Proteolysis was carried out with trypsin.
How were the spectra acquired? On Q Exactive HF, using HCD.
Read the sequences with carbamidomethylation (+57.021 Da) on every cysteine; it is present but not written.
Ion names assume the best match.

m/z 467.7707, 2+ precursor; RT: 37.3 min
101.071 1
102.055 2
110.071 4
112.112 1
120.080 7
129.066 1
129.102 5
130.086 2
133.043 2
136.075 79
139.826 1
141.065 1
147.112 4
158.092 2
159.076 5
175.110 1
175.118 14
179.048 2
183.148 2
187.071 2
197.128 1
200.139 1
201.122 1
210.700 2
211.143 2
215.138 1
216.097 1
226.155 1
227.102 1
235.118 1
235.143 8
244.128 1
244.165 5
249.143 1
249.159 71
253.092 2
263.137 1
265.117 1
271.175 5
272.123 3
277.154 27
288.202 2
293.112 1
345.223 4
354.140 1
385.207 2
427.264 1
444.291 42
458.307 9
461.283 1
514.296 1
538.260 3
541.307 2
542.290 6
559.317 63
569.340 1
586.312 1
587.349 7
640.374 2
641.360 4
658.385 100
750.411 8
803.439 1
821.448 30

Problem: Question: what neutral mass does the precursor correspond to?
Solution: 933.527 Da, i.e. (m/z − 1.00728) × 2.

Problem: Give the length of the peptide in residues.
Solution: The peptide is 8 residues long.

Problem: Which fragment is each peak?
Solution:
y6: 658.385
Imm-Y: 136.075
a2: 249.159
y5: 559.317
y4: 444.291
y7: 821.448
b2: 277.154
y1: 175.118
int. YV-28: 235.143
y5-17: 542.290
y2-17: 271.175
y6-17: 641.360
int. VN(+0.98)G: 272.123
y2: 288.202
y1-17: 158.092
int. N(+0.98)GVL: 385.207
y4-17: 427.264
int. YV: 263.137

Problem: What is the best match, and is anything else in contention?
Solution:
#1 IYVN(+0.98)GVLR (secure, 99%)

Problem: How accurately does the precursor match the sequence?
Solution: The error is -1.6 ppm, given a calculated m/z of 467.7715.

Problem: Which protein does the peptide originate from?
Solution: Uncharacterized protein LOC116289442 (LOC116289442, A0A6P8H761, Actinia tenebrosa), residues 190 to 197.

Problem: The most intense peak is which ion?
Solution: What appears at m/z 658.385 is y6, namely the last 6 residues (VNGVLR), charge 1+.

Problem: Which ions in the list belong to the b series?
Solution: b2.